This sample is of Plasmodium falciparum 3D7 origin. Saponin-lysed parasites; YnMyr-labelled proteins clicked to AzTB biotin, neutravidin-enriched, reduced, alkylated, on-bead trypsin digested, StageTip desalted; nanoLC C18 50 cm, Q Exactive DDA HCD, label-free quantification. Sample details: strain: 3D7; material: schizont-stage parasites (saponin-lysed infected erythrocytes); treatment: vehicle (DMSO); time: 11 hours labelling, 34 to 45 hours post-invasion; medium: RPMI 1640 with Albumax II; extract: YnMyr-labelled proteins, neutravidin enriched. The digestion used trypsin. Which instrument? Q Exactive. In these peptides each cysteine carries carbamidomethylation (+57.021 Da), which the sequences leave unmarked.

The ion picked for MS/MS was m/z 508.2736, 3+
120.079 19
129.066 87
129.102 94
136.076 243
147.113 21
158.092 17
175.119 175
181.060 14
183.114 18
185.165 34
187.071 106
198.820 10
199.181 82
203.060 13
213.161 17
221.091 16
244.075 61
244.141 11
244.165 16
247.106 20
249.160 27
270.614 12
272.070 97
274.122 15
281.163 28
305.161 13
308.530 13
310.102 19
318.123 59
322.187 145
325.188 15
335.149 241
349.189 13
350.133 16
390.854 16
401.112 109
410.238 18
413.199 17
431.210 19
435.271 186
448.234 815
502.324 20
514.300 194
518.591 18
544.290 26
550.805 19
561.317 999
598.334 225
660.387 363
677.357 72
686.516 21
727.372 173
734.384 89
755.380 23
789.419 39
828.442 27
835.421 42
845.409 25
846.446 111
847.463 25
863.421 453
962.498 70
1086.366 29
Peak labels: {"129.066": "int. GA", "136.076": "immonium Y", "158.092": "y1-17", "175.119": "y1", "185.165": "int. VL-28", "187.071": "int. GE", "213.161": "int. VL", "221.091": "int. YG", "274.122": "int. LC", "281.163": "y4^2+", "318.123": "y2-17", "322.187": "y5-17^2+", "335.149": "y2", "350.133": "int. YGE", "431.210": "y3-17", "448.234": "y3", "514.300": "b6", "544.290": "y4-17", "561.317": "y4", "660.387": "y5", "677.357": "b7", "734.384": "b8", "789.419": "y6", "828.442": "y7-18", "845.409": "b9-18", "846.446": "y7", "863.421": "b9", "962.498": "b10"}
Putative peptide: KLGSGAYGEVLLCR
Certainty: near certain, 99%
Alternative assignments: none
Modified residues: only the fixed ones; Molecular formula: C66H111N19O20S; Theoretical neutral mass: 1521.7973 Da; Error: +1.1 ppm; Share of listed intensity explained: 75%; Bond coverage: 8 of 13; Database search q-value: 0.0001; Source protein: Calcium-dependent protein kinase 1 (CDPK1, P62344); Location: 61-74; Protein's organism: Plasmodium falciparum; Neutral mass: 1521.799 Da